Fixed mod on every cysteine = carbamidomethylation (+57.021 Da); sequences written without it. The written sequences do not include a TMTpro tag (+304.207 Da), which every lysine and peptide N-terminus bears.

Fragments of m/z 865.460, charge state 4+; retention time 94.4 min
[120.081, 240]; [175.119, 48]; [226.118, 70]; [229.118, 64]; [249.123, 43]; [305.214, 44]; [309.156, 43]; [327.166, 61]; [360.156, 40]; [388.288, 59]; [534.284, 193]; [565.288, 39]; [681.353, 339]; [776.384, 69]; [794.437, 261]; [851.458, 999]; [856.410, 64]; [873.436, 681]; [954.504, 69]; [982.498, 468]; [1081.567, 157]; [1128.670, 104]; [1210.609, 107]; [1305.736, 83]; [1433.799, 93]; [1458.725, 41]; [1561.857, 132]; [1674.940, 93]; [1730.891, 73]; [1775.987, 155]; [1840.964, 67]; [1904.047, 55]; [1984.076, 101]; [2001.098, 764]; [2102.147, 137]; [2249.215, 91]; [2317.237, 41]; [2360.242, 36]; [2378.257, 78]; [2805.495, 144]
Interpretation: NDFLGMVEFTPQTLQQKPPNGWFR (99%)
Molecular formula: C147[13C]14H242N36[15N]4O42S
Calculated monoisotopic mass: 3457.8102 Da
Intensity explained: 92%
Cleavages seen: 19 of 23
Source protein: RAS protein activator like 1 (Rasal1, D3ZHY9)
Protein positions: 209-232
Neutral mass: 3457.811 Da
Peak labels:
120.081  imm. F
175.119  y1+
226.118  internal-PQ
229.118  internal-VE
249.123  internal-FT
305.214  whole tag
309.156  internal-PPN
327.166  internal-TPQ
360.156  internal-MVE
534.284  b2+
565.288  y4+
681.353  b3+
776.384  y6+
794.437  b4+
851.458  b5+
856.410  y7-NH3+
873.436  y7+
954.504  a6+
982.498  b6+
1081.567  b7+
1210.609  b8+
1305.736  y8+
1433.799  y9+
1458.725  b10+
1561.857  y10+
1674.940  y11+
1775.987  y12+
1904.047  y13+
1984.076  y14-NH3+
2001.098  y14+
2102.147  y15+
2249.215  y16+
2360.242  y17-H2O+
2378.257  y17+

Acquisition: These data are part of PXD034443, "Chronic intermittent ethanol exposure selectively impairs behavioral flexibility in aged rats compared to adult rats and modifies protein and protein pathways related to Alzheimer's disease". Species sampled: Rattus norvegicus. Proteins were subjected to digestion with trypsin. The spectra were recorded on Q Exactive HF.